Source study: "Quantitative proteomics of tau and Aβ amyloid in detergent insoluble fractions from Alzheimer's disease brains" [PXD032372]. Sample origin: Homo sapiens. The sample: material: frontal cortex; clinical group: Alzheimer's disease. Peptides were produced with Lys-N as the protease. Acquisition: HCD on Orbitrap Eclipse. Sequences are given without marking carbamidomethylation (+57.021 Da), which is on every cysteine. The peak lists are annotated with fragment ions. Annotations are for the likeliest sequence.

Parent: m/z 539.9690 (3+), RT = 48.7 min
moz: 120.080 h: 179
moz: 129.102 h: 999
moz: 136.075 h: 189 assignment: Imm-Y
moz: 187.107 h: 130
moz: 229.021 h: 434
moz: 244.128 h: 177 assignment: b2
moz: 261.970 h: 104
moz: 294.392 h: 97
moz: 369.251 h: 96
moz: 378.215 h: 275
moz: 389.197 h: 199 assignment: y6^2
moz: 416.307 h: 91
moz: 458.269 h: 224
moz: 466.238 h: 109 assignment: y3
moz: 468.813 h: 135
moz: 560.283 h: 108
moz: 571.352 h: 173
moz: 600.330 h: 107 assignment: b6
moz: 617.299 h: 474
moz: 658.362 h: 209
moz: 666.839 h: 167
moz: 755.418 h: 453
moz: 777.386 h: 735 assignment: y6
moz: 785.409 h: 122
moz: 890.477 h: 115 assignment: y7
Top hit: KDAATIKLPVDQYR
ID confidence: high
Other contenders: none close
Modifications: none
Theoretical neutral mass: 1616.8886 Da
Precursor mass error: -2.1 ppm
Intensity explained: 27%
Cleavages seen: 5 of 13
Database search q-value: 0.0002
Source protein: Triple QxxK/R motif-containing protein (TRIQK, Q629K1)
Protein positions: 4-17
Organism: Homo sapiens
Measured neutral mass: 1616.885 Da